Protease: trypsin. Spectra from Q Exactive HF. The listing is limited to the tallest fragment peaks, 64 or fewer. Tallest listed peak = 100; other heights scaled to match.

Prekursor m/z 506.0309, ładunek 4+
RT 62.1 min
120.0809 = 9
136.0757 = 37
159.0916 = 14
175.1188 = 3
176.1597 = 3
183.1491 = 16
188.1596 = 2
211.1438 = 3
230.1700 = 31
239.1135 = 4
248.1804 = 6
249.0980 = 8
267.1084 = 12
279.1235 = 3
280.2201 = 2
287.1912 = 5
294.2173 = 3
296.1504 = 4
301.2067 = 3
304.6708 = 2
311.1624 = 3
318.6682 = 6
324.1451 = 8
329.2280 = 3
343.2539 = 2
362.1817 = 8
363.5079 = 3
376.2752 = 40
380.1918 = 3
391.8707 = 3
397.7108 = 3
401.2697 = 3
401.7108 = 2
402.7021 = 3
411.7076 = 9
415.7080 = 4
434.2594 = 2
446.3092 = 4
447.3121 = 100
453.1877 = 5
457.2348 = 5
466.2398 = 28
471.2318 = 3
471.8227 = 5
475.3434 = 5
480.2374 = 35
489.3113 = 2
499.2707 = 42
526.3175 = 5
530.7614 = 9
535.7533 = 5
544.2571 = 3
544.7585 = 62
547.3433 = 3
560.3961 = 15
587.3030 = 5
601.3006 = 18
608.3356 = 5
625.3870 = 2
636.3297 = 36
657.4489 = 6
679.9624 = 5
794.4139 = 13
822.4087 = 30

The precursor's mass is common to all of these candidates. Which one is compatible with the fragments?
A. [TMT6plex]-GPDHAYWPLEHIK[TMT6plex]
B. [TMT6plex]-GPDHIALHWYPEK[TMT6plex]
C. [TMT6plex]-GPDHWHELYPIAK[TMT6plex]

C, [TMT6plex]-GPDHWHELYPIAK[TMT6plex].

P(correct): 99%
What each peak is: Imm-Y at 136.0757; Imm-W at 159.0916; int PI-CO at 183.1491; int PI at 211.1438; cleaved tag at 230.1700; int HE-CO at 239.1135; int HE-H2O at 249.0980; int HE at 267.1084; b1+ at 287.1912; int HW-CO at 296.1504; b4++ at 318.6682; int HW at 324.1451; y4++ at 329.2280; int HEL-H2O at 362.1817; b7+++ at 363.5079; y1+ at 376.2752; int HEL at 380.1918; b5-H2O++ at 402.7021; b5++ at 411.7076; y2+ at 447.3121; int WHE at 453.1877; b6-H2O++ at 471.2318; b6++ at 480.2374; b3+ at 499.2707; b7-H2O++ at 535.7533; b7++ at 544.7585; y3+ at 560.3961; b8++ at 601.3006; a4+ at 608.3356; b4+ at 636.3297; y4+ at 657.4489; a5+ at 794.4139; b5+ at 822.4087